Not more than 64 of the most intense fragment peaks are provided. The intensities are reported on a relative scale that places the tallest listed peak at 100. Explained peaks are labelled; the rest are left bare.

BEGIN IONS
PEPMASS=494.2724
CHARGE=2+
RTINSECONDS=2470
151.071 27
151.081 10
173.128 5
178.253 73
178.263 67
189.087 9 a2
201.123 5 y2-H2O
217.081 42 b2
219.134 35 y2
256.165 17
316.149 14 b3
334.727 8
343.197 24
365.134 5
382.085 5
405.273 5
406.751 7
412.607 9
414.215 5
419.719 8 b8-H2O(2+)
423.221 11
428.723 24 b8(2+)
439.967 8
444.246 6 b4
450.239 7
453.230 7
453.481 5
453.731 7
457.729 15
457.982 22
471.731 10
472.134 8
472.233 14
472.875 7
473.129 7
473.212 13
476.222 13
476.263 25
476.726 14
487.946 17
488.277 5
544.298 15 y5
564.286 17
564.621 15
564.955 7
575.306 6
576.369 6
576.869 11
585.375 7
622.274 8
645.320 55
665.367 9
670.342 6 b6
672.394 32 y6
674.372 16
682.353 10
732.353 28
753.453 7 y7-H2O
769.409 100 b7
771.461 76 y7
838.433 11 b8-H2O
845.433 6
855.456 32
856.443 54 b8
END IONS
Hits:
  SEVKPEVSL (99%)
Molecular formula: C43H74N10O16; Monoisotopic mass: 986.5284 Da; Matched intensity: 38%; Organism: Homo sapiens; Measured neutral mass: 986.530 Da

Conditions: Organism(s): Homo sapiens. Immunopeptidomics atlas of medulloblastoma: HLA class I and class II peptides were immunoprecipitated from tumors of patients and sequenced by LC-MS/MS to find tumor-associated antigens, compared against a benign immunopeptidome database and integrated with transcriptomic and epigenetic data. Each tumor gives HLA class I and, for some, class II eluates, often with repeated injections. Sample details: material: brain tumor tissue; clinical group: medulloblastoma; extract: HLA class I immunoprecipitation (W6/32). Undigested sample; no protease applied. Fragmentation by CID; spectra measured on Orbitrap Fusion Lumos.